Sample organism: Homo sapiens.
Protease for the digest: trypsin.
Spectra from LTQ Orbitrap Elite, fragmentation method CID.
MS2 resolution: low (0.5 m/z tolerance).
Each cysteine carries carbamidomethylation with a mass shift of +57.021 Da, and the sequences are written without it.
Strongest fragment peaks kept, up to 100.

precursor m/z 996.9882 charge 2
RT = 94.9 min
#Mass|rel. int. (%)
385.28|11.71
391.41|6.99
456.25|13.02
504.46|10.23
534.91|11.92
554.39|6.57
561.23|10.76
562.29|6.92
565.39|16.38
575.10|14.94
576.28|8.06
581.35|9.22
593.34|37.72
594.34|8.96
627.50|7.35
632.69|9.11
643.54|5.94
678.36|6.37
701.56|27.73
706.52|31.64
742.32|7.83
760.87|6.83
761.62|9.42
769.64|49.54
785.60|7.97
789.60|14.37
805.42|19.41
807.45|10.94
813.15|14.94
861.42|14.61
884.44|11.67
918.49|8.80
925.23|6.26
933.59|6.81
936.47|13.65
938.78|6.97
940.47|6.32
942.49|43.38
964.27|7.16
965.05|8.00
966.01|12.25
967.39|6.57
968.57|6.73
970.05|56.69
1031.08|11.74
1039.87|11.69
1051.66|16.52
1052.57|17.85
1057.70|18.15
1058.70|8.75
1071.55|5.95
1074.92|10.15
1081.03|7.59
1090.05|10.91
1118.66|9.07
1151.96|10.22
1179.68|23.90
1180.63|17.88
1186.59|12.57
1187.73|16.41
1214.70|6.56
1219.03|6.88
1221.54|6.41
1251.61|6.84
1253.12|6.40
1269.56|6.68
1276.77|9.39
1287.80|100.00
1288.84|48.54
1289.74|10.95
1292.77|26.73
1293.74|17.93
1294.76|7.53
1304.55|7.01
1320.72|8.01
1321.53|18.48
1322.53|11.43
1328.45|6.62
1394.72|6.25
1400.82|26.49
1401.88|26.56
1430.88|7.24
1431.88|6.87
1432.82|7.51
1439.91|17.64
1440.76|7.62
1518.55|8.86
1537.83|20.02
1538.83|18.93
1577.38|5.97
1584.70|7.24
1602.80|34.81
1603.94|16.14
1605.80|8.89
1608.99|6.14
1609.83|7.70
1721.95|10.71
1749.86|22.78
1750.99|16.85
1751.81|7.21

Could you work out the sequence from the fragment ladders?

The precursor ion at m/z 996.9882 carries charge 2+, so its neutral mass is 1991.962 Da.

y series (read from the C-terminus; start 19.018, water plus a proton):
y? 391.41: +372.39 = tentatively W + W
y? 554.39: +162.98 = Y
y? 701.56: +147.17 = F
y? 942.49: +240.93 = a gap that may be K/Q + L/I (this step gives no order)
y? 1057.70: +115.21 = D
y? 1186.59: +128.89 = E
y? 1287.80: +101.21 = T
y? 1400.82: +113.02 = L/I
y? 1537.83: +137.01 = H
y? 1608.99: +71.16 = A
End of the y ladder to MH+: 383.98 = unidentified residues

b ions, from the N-terminus, starting at a proton (1.007):
b? 385.28: +384.27 = unidentified residues
b? 456.25: +70.97 = A
b? 593.34: +137.09 = H
b? 706.52: +113.18 = L/I
b? 807.45: +100.93 = T
b? 936.47: +129.02 = E
b? 1051.66: +115.19 = D
b? 1179.68: +128.02 = K/Q
b? 1292.77: +113.09 = L/I
b? 1439.91: +147.14 = F
b? 1602.80: +162.89 = Y
b? 1749.86: +147.06 = F
Beyond the last b ion, up to the whole peptide (MH+, less water): 225.10 = a gap that may be K/Q + P (this step gives no order)

What the steps support is {384.27}AHLTED(K/Q)LFYF{225.10}; they leave the rest open. L is written for L/I.

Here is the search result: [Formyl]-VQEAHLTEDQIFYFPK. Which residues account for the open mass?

384.27: [Formyl]-VQE, 384.164 by calculation
225.10: PK, 225.148 by calculation
Its calculated mass is 1991.963 Da, and the precursor gives 1991.962.

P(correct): 0.85
Explained peaks: b3 = 385.28, y3 = 391.41, b4 = 456.25, y4 = 554.39, a5 = 565.39, b5 = 593.34, b5 13C = 594.34, y5 = 701.56, b6 = 706.52, y12++ = 769.64, b7-H2O = 789.60, b7 = 807.45, b8-H2O = 918.49, y15++ = 933.59, b8 = 936.47, y7 = 942.49, b9 = 1051.66, y8 = 1057.70, y8 13C = 1058.70, b10 = 1179.68, b10 13C = 1180.63, y9 = 1186.59, y10 = 1287.80, y10 13C = 1288.84, b11 = 1292.77, b11 13C = 1293.74, y11 = 1400.82, y11 13C = 1401.88, b12 = 1439.91, b12 13C = 1440.76, y12 = 1537.83, y12 13C = 1538.83, b13 = 1602.80, b13 13C = 1603.94, y13 = 1608.99, a14 = 1721.95, b14 = 1749.86, b14 13C = 1750.99